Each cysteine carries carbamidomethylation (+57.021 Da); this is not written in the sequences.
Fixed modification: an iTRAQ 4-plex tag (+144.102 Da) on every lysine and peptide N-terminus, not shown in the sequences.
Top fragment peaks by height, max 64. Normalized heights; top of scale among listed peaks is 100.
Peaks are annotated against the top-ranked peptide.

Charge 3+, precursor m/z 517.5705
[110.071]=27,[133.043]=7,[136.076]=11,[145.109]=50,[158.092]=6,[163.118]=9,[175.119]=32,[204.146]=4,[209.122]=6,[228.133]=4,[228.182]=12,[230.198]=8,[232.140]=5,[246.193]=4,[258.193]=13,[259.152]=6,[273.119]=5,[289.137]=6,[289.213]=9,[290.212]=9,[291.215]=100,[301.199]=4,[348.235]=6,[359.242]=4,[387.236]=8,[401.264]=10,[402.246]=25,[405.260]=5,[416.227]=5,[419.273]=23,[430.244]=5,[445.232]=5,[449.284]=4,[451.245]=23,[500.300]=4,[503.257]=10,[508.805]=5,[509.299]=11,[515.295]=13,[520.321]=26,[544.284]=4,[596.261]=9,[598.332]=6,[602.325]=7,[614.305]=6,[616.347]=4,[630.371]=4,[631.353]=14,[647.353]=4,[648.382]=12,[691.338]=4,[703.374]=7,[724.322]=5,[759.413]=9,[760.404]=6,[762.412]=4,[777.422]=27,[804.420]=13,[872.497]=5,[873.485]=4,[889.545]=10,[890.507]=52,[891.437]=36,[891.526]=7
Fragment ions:
ion	m/z
y1	291.215
y2	451.245
y3	614.305
b2	445.232
Imm-H	110.071
Imm-C(cam)	133.043
Imm-Y	136.076
cleaved tag	145.109
Best match: YHCSSGTYCK
Posterior probability: 0.90
Competing matches: -
PTMs: only the fixed ones
Theoretical neutral mass: 1549.6897 Da
Cleavages seen: 4 of 9
Precursor neutral mass: 1549.690 Da
Order not shown by the fragments: Y1-H2, C3-T7

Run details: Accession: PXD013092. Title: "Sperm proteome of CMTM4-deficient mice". The sample derives from Mus musculus. Conditions of this sample: material: sperm; itraq mix: Cmtm4 knockout and wild type. Digest: trypsin. Note that the instrument was Q Exactive.